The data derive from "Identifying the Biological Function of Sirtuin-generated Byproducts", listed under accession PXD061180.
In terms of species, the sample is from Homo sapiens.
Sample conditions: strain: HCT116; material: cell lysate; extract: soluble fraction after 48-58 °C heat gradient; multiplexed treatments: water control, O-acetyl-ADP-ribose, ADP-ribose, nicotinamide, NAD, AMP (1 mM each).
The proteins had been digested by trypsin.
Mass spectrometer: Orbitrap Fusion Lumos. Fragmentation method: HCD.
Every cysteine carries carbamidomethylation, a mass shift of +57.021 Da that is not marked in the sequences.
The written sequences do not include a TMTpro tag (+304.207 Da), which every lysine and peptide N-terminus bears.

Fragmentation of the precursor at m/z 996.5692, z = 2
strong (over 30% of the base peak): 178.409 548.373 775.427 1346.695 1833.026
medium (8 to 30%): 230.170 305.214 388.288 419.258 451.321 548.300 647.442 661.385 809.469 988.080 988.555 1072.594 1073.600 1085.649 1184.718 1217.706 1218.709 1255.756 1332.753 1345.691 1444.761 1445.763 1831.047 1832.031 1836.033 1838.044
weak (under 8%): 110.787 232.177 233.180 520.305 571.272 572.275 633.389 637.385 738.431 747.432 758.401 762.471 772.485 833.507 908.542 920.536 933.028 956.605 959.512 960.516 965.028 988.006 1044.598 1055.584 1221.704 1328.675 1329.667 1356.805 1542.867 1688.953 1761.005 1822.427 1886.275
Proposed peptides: {"NEINPSLSADVPK": "99%"}
Molecular formula: C75[13C]14H148N18[15N]4O28; Calculated monoisotopic mass: 1991.1185 Da; Mass error: +2.7 ppm; Matched intensity: 48%; Cleavages seen: 11 of 12; Organism: Homo sapiens; Neutral mass: 1991.124 Da; Residues whose order the peaks leave open: P5-S6
Identified fragments: 305.214 [tag ion]; 419.258 [b(1)]; 451.321 [y(1)]; 520.305 [a(2)]; 548.300 [b(2)]; 548.373 [y(2)]; 571.272 [internal-PSLSAD]; 633.389 [a(3)]; 647.442 [y(3)]; 661.385 [b(3)]; 747.432 [a(4)]; 758.401 [b(4)-NH3]; 762.471 [y(4)]; 775.427 [b(4)]; 833.507 [y(5)]; 920.536 [y(6)]; 959.512 [b(6)]; 1044.598 [a(7)]; 1072.594 [b(7)]; 1073.600 [b(7)+i]; 1217.706 [y(9)]; 1328.675 [b(10)-NH3]; 1345.691 [b(10)]; 1346.695 [b(10)+i]; 1444.761 [b(11)]